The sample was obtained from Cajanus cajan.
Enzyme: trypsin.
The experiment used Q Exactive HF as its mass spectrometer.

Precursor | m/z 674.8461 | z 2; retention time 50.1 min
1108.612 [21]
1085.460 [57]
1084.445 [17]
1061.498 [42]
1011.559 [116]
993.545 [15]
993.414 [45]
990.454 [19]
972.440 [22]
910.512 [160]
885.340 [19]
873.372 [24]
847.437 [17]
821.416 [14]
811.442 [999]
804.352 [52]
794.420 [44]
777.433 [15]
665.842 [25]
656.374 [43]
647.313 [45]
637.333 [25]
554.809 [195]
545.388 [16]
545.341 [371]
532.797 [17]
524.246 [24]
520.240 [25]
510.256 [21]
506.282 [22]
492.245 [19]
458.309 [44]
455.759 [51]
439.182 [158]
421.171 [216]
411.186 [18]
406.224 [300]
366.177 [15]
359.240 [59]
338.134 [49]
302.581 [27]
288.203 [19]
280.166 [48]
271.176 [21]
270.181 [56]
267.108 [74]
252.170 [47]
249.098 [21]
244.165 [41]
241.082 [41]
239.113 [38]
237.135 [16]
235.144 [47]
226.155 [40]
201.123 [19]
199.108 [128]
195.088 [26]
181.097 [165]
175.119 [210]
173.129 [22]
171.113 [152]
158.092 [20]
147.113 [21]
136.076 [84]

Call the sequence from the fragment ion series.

The neutral mass is 1347.678 Da for the 2+ precursor at m/z 674.8461.

Take water plus a proton (19.018) as the start and read the y series from the C-terminus:
y1 175.119: +156.101 = R
y2 288.203: +113.084 = L/I
y3 359.240: +71.037 = A
y4 458.309: +99.069 = V
y5 545.341: +87.032 = S
y7 811.442: +266.101 = tentatively E + H, order unknown
y8 910.512: +99.070 = V
y9 1011.559: +101.047 = T
y10 1108.612: +97.053 = P
Subtracting the last y ion from MH+: 240.07 = an unread stretch

b series (read from the N-terminus; start 1.007, a proton):
b ion 241.082: +240.075 = an unread stretch
b ion 338.134: +97.052 = P
b ion 439.182: +101.048 = T
b ion 804.352: +365.170 = an unread stretch
b ion 990.454: +186.102 = tentatively S + V, order unknown
b ion 1061.498: +71.044 = A
From the last b ion to the whole peptide (MH+, less water): 269.18 = tentatively L/I + R, order unknown

These steps get as far as (240.075 Da)PTV(266.101 Da)SVALR, leaving the gaps open. Read L as L or I.

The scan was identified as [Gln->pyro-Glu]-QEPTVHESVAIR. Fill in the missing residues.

240.075 Da is [Gln->pyro-Glu]-QE, whose residues add up to 240.075.
266.101 Da is HE, whose residues add up to 266.102.
The peptide's calculated mass is 1347.678 Da.

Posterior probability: 99%
Fragment matches: 175.119 (y1 +R), 288.203 (y2 +I), 359.240 (y3 +A), 458.309 (y4 +V), 545.341 (y5 +S), 811.442 (y7 +HE), 406.224 (y7 2+), 910.512 (y8 +V), 455.759 (y8 2+), 1011.559 (y9 +T), 506.282 (y9 2+), 1108.612 (y10 +P), 554.809 (y10 2+), 241.082 (b2 +[Gln->pyro-Glu]-QE), 338.134 (b3 +P), 439.182 (b4 +T), 804.352 (b7 +VHE), 990.454 (b9 +SV), 1061.498 (b10 +A), 158.092 (y1-NH3), 271.176 (y2-NH3), 656.374 (y6-H2O), 794.420 (y7-NH3), 993.545 (y9-H2O), 421.171 (b4-H2O), 520.240 (b5-H2O), 873.372 (b8-H2O), 972.440 (b9-H2O), 411.186 (a4), 665.842 (precursor-H2O 2+), 171.113 (internal VA), 173.129 (internal TV-CO), 181.097 (internal PT-H2O), 199.108 (internal PT), 201.123 (internal TV), 237.135 (internal VH), 239.113 (internal HE-CO), 249.098 (internal HE-H2O), 267.108 (internal HE), 366.177 (internal VHE)